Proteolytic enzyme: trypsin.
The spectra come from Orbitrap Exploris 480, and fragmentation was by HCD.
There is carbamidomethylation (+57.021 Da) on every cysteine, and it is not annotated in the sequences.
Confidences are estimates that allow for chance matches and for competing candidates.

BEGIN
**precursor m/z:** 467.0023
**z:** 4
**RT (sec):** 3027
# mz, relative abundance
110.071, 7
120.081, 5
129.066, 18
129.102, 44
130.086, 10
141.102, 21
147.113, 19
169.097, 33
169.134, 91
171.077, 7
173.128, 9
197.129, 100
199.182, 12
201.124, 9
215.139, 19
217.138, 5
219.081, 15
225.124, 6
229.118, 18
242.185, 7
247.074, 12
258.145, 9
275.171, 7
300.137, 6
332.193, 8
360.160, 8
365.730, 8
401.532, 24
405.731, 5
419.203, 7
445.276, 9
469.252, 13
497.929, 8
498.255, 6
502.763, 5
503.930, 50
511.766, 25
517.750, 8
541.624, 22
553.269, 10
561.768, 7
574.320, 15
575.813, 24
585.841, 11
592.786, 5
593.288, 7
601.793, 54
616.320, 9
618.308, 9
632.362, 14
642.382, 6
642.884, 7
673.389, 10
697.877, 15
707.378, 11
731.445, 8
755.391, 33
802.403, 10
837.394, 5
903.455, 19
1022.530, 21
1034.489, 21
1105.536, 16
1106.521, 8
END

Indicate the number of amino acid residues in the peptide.
Peptide length = 16 residues.

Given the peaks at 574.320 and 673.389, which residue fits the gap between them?
Spacing 99.069 -> valine (V), residue mass 99.068.

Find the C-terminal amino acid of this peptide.
K, that is, lysine.

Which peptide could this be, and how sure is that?
EIIDMIKPDHVEGIQK
Chance of being right: 99%

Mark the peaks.
110.071  imm H
129.102  y1-H2O
130.086  y1-NH3
147.113  y1
215.139  a2
225.124  b2-H2O
258.145  y2-NH3
275.171  y2
360.160  internal-IDM
405.731  y7^2+
445.276  y4
502.763  y9-H2O^2+
503.930  y13^3+
511.766  y9^2+
541.624  y14^3+
574.320  y5
575.813  y10^2+
632.362  y11^2+
673.389  y6
697.877  y12^2+
755.391  y13^2+
1022.530  y9